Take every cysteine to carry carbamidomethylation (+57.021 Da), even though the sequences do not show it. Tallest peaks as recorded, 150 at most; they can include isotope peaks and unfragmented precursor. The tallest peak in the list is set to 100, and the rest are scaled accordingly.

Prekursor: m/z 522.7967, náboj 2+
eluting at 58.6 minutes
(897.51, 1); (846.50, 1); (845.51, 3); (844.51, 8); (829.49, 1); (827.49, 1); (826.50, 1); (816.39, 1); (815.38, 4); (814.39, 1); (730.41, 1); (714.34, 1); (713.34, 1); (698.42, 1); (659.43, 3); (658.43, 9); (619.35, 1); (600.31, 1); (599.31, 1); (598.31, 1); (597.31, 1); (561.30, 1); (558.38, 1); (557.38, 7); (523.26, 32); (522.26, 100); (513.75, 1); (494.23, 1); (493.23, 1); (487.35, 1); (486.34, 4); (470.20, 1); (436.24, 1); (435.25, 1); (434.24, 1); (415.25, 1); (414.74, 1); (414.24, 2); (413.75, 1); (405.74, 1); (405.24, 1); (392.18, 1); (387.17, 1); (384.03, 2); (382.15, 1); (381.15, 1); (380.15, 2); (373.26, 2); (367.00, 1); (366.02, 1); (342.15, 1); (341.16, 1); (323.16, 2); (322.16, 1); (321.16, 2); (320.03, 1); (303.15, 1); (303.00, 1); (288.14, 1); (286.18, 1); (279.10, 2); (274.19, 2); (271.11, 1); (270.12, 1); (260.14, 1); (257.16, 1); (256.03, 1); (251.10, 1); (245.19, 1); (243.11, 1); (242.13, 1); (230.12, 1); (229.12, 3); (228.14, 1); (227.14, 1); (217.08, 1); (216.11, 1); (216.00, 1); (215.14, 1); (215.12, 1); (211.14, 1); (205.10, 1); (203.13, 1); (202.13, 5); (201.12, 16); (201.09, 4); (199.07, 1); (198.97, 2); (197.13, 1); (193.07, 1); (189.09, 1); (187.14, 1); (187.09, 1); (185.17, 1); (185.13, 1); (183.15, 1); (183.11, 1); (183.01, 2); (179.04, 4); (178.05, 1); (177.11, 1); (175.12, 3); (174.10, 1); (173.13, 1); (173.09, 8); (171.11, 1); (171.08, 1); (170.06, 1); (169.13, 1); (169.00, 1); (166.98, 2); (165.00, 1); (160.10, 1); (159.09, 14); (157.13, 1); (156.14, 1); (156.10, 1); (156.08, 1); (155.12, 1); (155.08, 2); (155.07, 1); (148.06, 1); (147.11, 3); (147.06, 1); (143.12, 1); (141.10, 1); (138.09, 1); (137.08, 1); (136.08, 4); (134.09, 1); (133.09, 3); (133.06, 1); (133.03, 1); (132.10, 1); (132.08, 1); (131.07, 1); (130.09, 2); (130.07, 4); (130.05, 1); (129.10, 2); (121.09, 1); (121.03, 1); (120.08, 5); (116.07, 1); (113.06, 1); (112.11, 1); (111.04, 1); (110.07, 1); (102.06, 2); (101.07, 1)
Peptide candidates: {"AEWTALVVR": "confident, 99%"}
PTMs: none | Molecular formula: C48H77N13O13 | Precursor mass error: +2.4 ppm | Matched intensity: 23% | Bonds covered: 7 of 8 | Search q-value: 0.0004 | Measured neutral mass: 1043.579 Da
Fragment annotation:
102.06 imm(E)
159.09 imm(W)
160.10 imm(W) 13C
173.09 a2
174.10 a2 13C
175.12 y1
201.09 b2
257.16 y2-NH3
274.19 y2
286.18 int TAL
373.26 y3
387.17 b3
413.75 y7-H2O^2+
414.24 y7-NH3^2+
414.74 y7-NH3^2+ 13C
415.25 y7-NH3^2+ 13C2
470.20 b4-H2O
486.34 y4
487.35 y4 13C
557.38 y5
558.38 y5 13C
658.43 y6
659.43 y6 13C
826.50 y7-H2O
844.51 y7
845.51 y7 13C
846.50 y7 13C2

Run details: Digestion was done with trypsin. These are HCD spectra acquired on Q Exactive.